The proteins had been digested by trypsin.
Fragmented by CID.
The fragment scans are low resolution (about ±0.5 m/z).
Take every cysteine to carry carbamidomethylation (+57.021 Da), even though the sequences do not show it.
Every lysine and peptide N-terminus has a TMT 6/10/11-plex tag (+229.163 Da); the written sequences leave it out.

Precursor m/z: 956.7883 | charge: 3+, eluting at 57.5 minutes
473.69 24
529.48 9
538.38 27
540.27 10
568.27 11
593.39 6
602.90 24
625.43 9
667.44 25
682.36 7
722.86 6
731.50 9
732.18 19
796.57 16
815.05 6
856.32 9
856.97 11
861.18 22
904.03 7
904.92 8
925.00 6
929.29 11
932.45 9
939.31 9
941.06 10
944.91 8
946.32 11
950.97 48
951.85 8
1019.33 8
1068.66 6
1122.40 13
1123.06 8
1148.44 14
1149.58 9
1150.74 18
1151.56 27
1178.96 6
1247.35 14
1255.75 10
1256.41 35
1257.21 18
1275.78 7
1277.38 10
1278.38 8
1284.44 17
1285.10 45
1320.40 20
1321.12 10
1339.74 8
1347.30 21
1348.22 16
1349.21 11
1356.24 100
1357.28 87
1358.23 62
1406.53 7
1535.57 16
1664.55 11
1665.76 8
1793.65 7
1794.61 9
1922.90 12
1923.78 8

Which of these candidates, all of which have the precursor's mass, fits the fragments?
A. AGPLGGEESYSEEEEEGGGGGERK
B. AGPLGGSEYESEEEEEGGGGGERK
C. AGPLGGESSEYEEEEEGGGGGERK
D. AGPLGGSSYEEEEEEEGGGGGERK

Best fit: D
In terms of matched b and y ions, the counts are 21 for A, 22 for B, 21 for C and 26 for D.

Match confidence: confident, 99%
Marked peaks: [(946.32, "y8"), (473.69, "y8++"), (538.38, "y9++"), (602.90, "y10++"), (667.44, "y11++"), (732.18, "y12++"), (796.57, "y13++"), (861.18, "y14++"), (1122.40, "y19++"), (1150.74, "y20++"), (1256.41, "y22++"), (1284.44, "y23++"), (856.97, "y23+++"), (568.27, "b4"), (625.43, "b5"), (682.36, "b6"), (856.32, "b8"), (1148.44, "b10"), (1277.38, "b11"), (1406.53, "b12"), (1535.57, "b13"), (1664.55, "b14"), (1793.65, "b15"), (1922.90, "b16"), (722.86, "y12-H2O++"), (540.27, "a4"), (1019.33, "b9 or b18++"), (950.97, "precursor-H2O+++"), (1149.58, "b10 13C"), (1278.38, "b11 13C"), (1794.61, "b15 13C"), (1923.78, "b16 13C")]